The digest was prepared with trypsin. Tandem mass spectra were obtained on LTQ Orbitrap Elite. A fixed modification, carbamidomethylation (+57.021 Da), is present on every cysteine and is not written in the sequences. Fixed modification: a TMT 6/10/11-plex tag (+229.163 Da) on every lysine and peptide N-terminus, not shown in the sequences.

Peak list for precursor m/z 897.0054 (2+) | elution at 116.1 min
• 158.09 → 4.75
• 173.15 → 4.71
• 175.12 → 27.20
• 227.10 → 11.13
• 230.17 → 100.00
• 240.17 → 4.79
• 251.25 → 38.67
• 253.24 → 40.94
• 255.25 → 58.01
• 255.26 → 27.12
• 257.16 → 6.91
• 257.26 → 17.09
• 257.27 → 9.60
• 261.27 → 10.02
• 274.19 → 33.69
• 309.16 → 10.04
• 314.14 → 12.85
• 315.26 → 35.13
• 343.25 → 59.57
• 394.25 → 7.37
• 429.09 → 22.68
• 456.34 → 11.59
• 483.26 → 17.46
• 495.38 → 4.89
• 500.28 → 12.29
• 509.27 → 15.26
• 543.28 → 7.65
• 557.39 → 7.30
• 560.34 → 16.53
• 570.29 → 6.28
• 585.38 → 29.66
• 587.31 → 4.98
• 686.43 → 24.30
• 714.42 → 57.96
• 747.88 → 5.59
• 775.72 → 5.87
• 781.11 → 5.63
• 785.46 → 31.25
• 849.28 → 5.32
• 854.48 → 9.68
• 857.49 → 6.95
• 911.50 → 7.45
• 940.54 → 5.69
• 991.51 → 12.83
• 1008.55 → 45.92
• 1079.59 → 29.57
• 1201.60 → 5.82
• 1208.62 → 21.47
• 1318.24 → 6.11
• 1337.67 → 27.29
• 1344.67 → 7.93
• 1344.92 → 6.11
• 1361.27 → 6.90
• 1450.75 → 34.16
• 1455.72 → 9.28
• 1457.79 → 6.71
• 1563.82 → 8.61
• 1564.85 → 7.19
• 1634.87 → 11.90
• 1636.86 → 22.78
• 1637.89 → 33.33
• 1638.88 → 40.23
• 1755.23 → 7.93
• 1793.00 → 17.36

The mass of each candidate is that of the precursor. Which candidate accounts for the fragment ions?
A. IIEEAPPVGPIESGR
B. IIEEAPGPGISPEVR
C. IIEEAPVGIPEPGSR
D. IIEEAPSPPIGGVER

IIEEAPGPGISPEVR, listed as B. Ion types: b and y; matched: 12 for A, 16 for B, 12 for C and 12 for D.

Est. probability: 99%
Interpreted peaks:
y1-NH3 158.09
y1 175.12
internal-PE 227.10
cleaved tag 230.17
y2-NH3 257.16
y2 274.19
internal-PGPG 309.16
internal-SPE 314.14
a1 315.26
b1 343.25
b2 456.34
y4-NH3 483.26
y4 500.28
internal-PGPGIS 509.27
a3 557.39
y5-NH3 570.29
b3 585.38
y5 587.31
a4 686.43
b4 714.42
b5 785.46
y8 854.48
y9 911.50
y10-NH3 991.51
y10 1008.55
y11 1079.59
y12 1208.62
y13 1337.67
y14 1450.75
precursor 1793.00